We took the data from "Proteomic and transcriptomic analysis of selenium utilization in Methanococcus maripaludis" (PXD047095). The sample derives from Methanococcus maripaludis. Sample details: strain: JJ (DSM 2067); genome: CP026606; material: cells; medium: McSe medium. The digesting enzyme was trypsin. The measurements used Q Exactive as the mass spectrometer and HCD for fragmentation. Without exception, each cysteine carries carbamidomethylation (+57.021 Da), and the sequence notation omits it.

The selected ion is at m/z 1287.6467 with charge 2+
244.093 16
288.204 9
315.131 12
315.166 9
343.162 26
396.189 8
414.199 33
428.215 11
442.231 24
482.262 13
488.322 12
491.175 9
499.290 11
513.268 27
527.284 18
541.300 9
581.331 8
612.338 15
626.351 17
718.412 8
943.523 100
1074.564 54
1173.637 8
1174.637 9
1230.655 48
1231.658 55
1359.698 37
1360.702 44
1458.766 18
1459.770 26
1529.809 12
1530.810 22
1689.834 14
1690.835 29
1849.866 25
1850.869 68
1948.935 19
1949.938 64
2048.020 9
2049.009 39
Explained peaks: int DGA 244.093 | y(2) 288.204 | int DGAV 343.162 | b(5) 428.215 | y(4) 488.322 | int VCCA 491.175 | a(6) 499.290 | b(6) 527.284 | b(7) 626.351 | y(6) 718.412 | y(8) 943.523 | y(9) 1074.564 | y(10) 1173.637 | y(10) iso1 1174.637 | y(11) 1230.655 | y(11) iso1 1231.658 | y(12) 1359.698 | y(12) iso1 1360.702 | y(13) 1458.766 | y(13) iso1 1459.770 | y(14) 1529.809 | y(14) iso1 1530.810 | y(15) 1689.834 | y(16) 1849.866 | y(17) 1948.935 | y(18) 2048.020
Top candidate: AIDGAVVVCCAVEGVMPQTETVLR (confidence 0.99)
Molecular formula: C108H184N30O36S3; Calculated mass: 2573.2652 Da; Precursor mass error: +5.3 ppm; Explained intensity: 64%; Source protein: Elongation factor 2 (fusA, Q6LXI2); Location: 111-134; Observed mass: 2573.279 Da; Order not fixed by the main ion series: A1-A5, P17-Q18, T19-E20, T21-V22, L23-R24